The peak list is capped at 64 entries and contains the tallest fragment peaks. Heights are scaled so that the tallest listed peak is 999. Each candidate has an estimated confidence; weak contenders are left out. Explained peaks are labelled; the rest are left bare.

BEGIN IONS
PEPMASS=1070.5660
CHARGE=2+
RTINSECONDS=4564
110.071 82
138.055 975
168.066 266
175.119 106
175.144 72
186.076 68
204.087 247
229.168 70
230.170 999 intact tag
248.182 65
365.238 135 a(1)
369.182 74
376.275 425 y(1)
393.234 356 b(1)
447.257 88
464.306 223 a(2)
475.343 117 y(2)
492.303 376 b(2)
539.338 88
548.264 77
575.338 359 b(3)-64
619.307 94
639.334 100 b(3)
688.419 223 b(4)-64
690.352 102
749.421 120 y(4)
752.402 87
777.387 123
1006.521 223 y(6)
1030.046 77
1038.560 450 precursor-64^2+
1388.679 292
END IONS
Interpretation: [TMT6plex]-YVM[Oxidation]LPVADQENC[Carbamidomethyl]VK[TMT6plex]
Match confidence: 0.99
Chemical formula: C88[13C]8H156N20[15N]2O28S2 | Bond coverage: 7 of 13 | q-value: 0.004 | Order not shown by the fragments: L4-D8, Q9-E10, N11-C12

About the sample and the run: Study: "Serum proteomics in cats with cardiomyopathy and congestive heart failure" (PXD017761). Source organism: Felis catus. The study looks for serum protein biomarkers of feline primary cardiomyopathy with congestive heart failure. Serum from cats with cardiomyopathy and congestive heart failure, cats with asymptomatic cardiomyopathy and healthy cats was compared by TMT-based quantitative proteomics. Each run is a TMT sixplex pool of five samples plus a pooled internal standard. The sample: material: serum. Digestion was done with trypsin. The peptides were measured on Q Exactive.